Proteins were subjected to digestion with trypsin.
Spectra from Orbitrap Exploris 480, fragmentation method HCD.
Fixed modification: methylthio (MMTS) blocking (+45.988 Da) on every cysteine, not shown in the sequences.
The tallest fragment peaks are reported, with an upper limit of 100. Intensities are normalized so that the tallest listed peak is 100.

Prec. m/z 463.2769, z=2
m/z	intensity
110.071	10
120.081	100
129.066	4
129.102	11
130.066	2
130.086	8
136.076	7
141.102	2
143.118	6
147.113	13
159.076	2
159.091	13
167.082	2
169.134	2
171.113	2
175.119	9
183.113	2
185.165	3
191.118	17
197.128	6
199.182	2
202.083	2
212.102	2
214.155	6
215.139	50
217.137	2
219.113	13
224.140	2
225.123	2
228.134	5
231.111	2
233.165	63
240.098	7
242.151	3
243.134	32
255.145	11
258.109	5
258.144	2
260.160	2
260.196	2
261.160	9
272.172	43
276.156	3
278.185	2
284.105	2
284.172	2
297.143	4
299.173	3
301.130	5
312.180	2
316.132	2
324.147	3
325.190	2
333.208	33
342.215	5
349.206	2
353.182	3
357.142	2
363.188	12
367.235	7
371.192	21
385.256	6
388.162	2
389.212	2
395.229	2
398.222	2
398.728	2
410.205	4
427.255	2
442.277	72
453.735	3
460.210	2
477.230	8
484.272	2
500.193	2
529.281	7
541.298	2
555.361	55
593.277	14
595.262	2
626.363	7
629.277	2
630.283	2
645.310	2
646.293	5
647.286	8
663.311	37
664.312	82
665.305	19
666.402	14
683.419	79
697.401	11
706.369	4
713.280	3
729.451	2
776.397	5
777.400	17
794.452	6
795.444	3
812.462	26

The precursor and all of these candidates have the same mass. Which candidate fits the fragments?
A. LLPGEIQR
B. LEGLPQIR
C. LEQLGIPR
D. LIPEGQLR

It is C, LEQLGIPR.

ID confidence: near certain, 99%
Fragment annotation: y1 175.12, a2 215.14, b2-H2O 225.12, b2 243.13, y2-NH3 255.15, y2 272.17, y5++ 278.19, int. QLG 299.17, y6++ 342.22, b3-H2O 353.18, b3 371.19, y3 385.26, y7-NH3++ 398.22, y4 442.28, b4 484.27, b5 541.30, y5 555.36, y6 683.42, y7-H2O 794.45, y7 812.46